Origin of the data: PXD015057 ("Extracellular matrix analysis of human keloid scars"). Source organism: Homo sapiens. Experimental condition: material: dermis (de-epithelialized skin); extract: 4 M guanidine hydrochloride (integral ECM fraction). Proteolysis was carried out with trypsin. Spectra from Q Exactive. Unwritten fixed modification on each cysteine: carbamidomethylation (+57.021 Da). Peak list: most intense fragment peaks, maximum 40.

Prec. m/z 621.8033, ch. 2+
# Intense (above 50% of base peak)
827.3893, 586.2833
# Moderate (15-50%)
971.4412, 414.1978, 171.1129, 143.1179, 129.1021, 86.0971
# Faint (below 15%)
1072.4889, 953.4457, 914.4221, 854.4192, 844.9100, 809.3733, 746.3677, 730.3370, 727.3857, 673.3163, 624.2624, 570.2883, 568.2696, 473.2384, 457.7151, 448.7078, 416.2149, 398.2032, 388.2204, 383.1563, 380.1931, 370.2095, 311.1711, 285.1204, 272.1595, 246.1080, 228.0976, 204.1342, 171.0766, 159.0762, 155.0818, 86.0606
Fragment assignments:
  204.1342 y2 +GK
  473.2384 y5 +GPD
  586.2833 y6 +P[+15.9949]
  673.3163 y7 +S
  730.3370 y8 +G
  414.1978 y9++ +P
  914.4221 y10 +S
  457.7151 y10++
  971.4412 y11 +G
  1072.4889 y12 +T
  171.1129 b2 +GL
  272.1595 b3 +T
  416.2149 b5 +GS
  570.2883 b7 +PG
  827.3893 b10 +SP[+15.9949]G
  129.1021 y1-H2O
  568.2696 y6-H2O
  448.7078 y10-H2O++
  311.1711 b4-H2O
  398.2032 b5-H2O
  809.3733 b10-H2O
  143.1179 a2
  388.2204 a5
  155.0818 int. PG
  159.0762 int. TG
  171.0766 int. P[+15.9949]G
  228.0976 int. TGS-H2O
  246.1080 int. TGS
  383.1563 int. P[+15.9949]GPD
  86.0971 imm L/I
Candidate: GLTGSPGSP[+15.9949]GPDGK, probability 0.70
Measured neutral mass: 1241.592 Da